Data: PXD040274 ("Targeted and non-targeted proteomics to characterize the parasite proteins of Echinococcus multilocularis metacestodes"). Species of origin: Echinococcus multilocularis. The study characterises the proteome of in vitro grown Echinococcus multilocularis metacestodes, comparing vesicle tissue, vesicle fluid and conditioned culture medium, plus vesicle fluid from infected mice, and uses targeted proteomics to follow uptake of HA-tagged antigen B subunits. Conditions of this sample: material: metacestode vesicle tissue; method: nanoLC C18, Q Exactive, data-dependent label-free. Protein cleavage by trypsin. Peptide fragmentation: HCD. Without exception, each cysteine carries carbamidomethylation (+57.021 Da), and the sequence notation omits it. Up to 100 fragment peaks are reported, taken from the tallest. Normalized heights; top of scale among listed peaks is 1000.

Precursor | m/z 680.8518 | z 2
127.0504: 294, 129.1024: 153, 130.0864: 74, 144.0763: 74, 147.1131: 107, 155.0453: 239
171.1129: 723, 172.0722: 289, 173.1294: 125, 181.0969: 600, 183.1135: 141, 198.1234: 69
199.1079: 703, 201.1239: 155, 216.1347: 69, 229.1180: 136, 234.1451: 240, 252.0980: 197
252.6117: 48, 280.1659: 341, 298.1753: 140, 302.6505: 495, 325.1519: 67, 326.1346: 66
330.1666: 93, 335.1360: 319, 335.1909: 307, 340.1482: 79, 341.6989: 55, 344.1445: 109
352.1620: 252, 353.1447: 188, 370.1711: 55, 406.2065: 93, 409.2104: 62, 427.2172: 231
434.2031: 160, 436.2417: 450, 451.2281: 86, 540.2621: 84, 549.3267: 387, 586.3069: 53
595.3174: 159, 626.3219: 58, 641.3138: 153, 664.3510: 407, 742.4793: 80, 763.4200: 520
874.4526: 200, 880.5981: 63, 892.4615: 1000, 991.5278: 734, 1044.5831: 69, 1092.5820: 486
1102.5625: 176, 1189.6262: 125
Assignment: GNPTVEVDLTTSK
Probability correct: 99%
Competing matches: -
Modified residues: none
Error: +0.6 ppm
Matched intensity: 82%
Cleavages seen: 11 of 12
From protein: Enolase (EmuJ_000514200, A0A068Y6F2)
Location: 16-28
Organism: Echinococcus multilocularis
Precursor neutral mass: 1359.689 Da
Stretches of unproven order: G1-N2
Fragment ions:
129.1024,y1-18
130.0864,y1-17
144.0763,a2
147.1131,y1
155.0453,b2-17
171.1129,internal PT-28
172.0722,b2
173.1294,internal TV-28
181.0969,internal PT-18
183.1135,internal TV-18
199.1079,internal PT
201.1239,internal TV
216.1347,y2-18
229.1180,internal VE
234.1451,y2
252.0980,b3-17
280.1659,internal PTV-18
298.1753,internal PTV
326.1346,internal EVD-18
330.1666,internal TVE
335.1909,y3
344.1445,internal EVD
352.1620,b4-18
353.1447,b4-17
370.1711,b4
427.2172,internal PTVE
436.2417,y4
451.2281,b5-18
549.3267,y5
586.3069,y11-18^2
595.3174,y11^2
641.3138,internal PTVEVD
664.3510,y6
763.4200,y7
874.4526,y8-18
892.4615,y8
991.5278,y9
1092.5820,y10
1189.6262,y11